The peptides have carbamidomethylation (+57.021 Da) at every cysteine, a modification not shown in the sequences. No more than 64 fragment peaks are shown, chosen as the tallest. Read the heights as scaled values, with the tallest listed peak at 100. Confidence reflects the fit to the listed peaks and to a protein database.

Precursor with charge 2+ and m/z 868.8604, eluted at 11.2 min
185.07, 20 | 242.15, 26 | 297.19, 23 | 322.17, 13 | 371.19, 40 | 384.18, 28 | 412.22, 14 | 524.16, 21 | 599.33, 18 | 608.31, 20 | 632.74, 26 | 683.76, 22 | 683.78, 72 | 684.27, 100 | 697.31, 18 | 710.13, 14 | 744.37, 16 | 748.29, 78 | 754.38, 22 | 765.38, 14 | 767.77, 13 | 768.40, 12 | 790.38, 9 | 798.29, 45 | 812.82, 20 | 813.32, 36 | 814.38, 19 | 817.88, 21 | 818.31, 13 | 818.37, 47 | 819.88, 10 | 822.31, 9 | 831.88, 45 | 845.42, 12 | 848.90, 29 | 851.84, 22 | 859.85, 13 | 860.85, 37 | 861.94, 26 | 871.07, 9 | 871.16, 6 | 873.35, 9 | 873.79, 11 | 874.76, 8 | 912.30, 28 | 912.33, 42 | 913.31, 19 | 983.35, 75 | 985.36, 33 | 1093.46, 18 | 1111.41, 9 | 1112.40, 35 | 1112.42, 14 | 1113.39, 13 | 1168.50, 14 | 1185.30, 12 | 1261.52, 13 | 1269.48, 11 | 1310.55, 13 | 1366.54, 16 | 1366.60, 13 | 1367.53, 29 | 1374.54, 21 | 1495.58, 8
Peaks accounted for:
ion	m/z
y6	798.29
y7	912.33
y8	983.35
y9	1111.41
y11	1269.48
y12	1366.54
y12++	683.78
y13	1495.58
y13++	748.29
b2	242.15
b3	371.19
b7	754.38
b12	1374.54
b6-H2O	608.31
precursor-H2O++	859.85
y12++ isotope	684.27
Ranked matches:
- LQEPSAQANCCDSEK 99%
Modifications: only the fixed ones
Precursor mass error: -4.5 ppm
Bonds covered: 8 of 14
Organism: Homo sapiens
Stretches of unproven order: L1-Q2, S5-A6, C10-D12, S13-K15

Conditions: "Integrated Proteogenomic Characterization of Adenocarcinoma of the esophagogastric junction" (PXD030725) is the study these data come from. Origin (species): Homo sapiens. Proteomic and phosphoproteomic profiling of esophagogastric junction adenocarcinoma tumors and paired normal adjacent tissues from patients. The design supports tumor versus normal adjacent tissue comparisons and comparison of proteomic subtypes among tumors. Recorded for this sample: material: esophagogastric junction tissue. Digestion: trypsin. Spectra were acquired on autoflex.